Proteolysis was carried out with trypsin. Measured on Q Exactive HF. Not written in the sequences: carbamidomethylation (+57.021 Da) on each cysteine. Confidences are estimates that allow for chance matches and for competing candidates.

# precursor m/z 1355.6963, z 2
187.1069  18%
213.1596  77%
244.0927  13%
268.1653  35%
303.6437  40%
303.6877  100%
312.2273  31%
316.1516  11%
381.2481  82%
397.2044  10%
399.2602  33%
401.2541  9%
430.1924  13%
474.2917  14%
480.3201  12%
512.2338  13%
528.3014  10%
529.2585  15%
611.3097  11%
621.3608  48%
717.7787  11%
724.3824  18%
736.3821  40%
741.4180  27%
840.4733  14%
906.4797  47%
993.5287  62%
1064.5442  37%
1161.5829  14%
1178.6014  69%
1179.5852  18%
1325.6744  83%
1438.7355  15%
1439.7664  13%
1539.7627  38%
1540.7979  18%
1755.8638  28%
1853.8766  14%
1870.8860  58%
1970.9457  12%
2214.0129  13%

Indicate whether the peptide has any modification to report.
No modifications to list.

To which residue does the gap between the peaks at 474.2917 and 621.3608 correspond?
The gap amounts to 147.0691; the matching residue is phenylalanine (F) at residue mass 147.0684.

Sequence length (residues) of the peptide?
Length: 25 residues.

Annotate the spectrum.
474.29  y4
621.36  y5 +F
736.38  y6 +D
906.48  y8 +GL
993.53  y9 +S
1064.54  y10 +A
1178.60  y11 +N
1325.67  y12 +F
1438.74  y13 +I
1755.86  y16 +TDT
1870.89  y17 +D
213.16  b2 +VL
312.23  b3 +V
399.26  b4 +S
741.42  b7 +VEN
840.47  b8 +V
1161.58  y11-NH3
1853.88  y17-NH3
381.25  b4-H2O
480.32  b5-H2O
724.38  b7-NH3
187.11  internal VS
244.09  internal EN
316.15  internal SVE
430.19  internal SVEN

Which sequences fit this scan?
VLVSVENVDTDTIFNASGLDFDVLK
Certainty: firm, 99%

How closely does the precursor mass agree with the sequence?
Computed m/z 1355.6947, giving +1.2 ppm error.

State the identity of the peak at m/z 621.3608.
Ion y5 is the peak at m/z 621.3608: the last 5 residues (FDVLK), charge 1+.

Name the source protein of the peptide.
2-isopropylmalate synthase (leuA, A0AAX1K392), residues 463 to 487.

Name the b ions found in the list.
b2, b3, b4, b7 and b8.